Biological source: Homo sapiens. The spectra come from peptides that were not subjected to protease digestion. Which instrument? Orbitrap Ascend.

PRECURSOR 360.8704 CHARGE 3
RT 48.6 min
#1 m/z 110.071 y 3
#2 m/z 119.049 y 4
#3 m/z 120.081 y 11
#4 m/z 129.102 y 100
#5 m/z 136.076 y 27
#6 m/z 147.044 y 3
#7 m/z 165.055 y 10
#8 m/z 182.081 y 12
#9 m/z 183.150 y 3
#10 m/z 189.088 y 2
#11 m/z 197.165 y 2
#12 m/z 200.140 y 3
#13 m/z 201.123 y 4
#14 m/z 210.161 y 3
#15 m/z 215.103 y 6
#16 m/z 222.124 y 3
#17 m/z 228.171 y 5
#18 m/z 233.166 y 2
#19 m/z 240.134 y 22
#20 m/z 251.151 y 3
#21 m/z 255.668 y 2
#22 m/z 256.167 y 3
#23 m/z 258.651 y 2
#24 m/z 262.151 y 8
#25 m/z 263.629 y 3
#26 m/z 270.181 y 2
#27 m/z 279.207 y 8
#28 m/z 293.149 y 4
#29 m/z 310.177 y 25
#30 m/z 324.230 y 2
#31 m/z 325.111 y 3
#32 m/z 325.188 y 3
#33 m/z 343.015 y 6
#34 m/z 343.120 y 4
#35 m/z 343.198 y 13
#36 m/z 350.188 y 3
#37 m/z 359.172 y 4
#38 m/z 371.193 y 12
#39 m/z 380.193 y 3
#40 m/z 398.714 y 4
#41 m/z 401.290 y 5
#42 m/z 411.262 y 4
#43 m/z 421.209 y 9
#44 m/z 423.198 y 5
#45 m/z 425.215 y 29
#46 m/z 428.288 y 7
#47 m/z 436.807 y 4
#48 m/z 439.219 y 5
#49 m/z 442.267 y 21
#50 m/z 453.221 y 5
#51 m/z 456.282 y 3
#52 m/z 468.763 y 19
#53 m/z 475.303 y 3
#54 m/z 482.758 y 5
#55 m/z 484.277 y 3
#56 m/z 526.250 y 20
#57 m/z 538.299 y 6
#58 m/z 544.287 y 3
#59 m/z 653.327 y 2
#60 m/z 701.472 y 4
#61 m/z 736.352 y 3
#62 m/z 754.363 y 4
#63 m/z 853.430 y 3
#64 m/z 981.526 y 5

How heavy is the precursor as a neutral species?
Using (m/z − 1.00728) × 3, the mass is 1079.589 Da.

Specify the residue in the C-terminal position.
Tyrosine, Y.

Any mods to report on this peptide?
Negative.

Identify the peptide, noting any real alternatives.
VKVDLSEKY
ID confidence: 99%

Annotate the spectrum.
- y_1, 182.081
- y_2, 310.177
- y_3, 439.219
- y_4, 526.250
- y_4++, 263.629
- y_6, 754.363
- y_7, 853.430
- y_8, 981.526
- b_2, 228.171
- b_4, 442.267
- y_2-NH3, 293.149
- y_3-H2O, 421.209
- y_6-H2O, 736.352
- y_8-NH3++, 482.758
- b_2-H2O, 210.161
- internal KVD, 343.198
- internal KVDL, 456.282
- Imm-Y, 136.076

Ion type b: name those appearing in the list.
b2 and b4.

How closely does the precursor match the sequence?
Calculated m/z: 360.8694; error: +2.9 ppm.